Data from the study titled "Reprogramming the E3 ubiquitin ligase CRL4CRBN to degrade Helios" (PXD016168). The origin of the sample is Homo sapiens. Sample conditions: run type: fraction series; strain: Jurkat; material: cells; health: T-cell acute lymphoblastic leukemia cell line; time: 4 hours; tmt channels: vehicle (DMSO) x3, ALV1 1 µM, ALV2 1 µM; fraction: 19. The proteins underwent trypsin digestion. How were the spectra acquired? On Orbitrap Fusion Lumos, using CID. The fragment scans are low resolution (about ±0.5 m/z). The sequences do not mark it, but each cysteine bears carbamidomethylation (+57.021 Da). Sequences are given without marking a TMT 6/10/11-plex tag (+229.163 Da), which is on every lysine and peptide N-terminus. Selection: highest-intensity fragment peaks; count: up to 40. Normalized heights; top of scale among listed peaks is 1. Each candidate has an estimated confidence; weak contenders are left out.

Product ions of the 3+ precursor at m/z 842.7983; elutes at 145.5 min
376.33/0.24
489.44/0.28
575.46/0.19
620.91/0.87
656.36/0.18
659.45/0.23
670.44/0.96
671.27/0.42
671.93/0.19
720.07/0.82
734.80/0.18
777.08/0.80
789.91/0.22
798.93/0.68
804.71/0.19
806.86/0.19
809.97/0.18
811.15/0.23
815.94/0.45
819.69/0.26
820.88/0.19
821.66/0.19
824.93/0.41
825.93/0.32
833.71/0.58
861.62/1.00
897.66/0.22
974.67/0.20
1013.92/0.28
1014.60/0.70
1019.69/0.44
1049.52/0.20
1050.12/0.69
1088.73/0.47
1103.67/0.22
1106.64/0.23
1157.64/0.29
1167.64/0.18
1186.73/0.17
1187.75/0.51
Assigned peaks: 376.33 y1 +K | 489.44 y2 +L | 861.62 y6 | 974.67 y7 +I | 1088.73 y8 +N | 1187.75 y9 +V | 1103.67 b9 | 620.91 b10^2+ +H | 670.44 b11^2+ +V | 720.07 b12^2+ +V | 777.08 b13^2+ +N | 833.71 b14^2+ +I | 897.66 b16^2+ +GA | 1019.69 b18^2+ +ED
Sequence: LNSASAIGCHVVNIGAEDLK
How sure: 99%
Precursor error: +2.1 ppm
Intensity explained: 50%
Bond coverage: 9 of 19
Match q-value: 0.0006
Protein match: Plastin-2 (LCP1, P13796)
Position in protein: 198-217
Taxon: Homo sapiens
Measured neutral mass: 2525.373 Da
Residues whose order the peaks leave open: L1-C9, G15-A16, E17-D18